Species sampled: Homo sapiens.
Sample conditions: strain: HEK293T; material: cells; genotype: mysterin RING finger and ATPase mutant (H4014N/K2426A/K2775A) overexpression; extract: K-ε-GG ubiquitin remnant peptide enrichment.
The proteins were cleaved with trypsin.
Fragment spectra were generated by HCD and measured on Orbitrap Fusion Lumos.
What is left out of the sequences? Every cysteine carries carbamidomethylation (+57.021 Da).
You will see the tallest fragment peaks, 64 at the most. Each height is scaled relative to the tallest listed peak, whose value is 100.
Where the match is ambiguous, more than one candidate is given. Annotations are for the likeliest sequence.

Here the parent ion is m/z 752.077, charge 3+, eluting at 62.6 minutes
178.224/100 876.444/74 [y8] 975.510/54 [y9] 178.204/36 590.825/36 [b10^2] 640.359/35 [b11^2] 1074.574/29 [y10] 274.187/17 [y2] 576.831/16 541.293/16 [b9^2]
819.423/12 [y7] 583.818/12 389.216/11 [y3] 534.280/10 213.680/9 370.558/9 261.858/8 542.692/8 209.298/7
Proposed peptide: LPGRENK[GG]TAVVVGTITDDVR
Probability correct: 90%
Alternative assignments: none in contention
Molecular formula: C95H164N30O33; Monoisotopic mass: 2253.2077 Da; Explained intensity: 57%; From protein: Large ribosomal subunit protein eL18 (RPL18, Q07020); Organism: Homo sapiens; Residues the ladder does not order: L1-A9, T14-D17, V19-R20